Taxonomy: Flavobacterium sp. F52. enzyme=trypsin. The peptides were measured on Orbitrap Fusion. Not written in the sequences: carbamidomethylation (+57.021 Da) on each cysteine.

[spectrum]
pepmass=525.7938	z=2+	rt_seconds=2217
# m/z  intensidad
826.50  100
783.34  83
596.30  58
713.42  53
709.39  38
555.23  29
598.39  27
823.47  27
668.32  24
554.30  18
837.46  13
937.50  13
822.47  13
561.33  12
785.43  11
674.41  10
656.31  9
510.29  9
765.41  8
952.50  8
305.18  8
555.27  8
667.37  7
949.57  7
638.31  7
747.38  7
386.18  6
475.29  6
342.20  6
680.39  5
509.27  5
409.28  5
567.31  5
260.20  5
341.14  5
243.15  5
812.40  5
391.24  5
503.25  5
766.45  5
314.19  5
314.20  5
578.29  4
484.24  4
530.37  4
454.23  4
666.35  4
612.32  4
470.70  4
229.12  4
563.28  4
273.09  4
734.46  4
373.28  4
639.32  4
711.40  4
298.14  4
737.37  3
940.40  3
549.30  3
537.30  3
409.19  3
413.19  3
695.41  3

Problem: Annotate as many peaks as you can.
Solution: y3 at 305.18, y5 at 509.27, y6 at 596.30, y7 at 709.39, y8 at 822.47, y9 at 937.50, b2 at 229.12, b3 at 342.20

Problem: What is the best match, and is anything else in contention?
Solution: LDLISGFSAK
Certainty: very high
Lower-ranked matches: nothing close

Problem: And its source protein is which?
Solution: Serine hydrolase (BWK62_04145, A0A246GCT2, Flavobacterium columnare), residues 27 to 36; the same sequence is also encoded elsewhere (other genes: 7).

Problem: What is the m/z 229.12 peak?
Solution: m/z 229.12: b2, the first 2 residues (LD), charge 1+.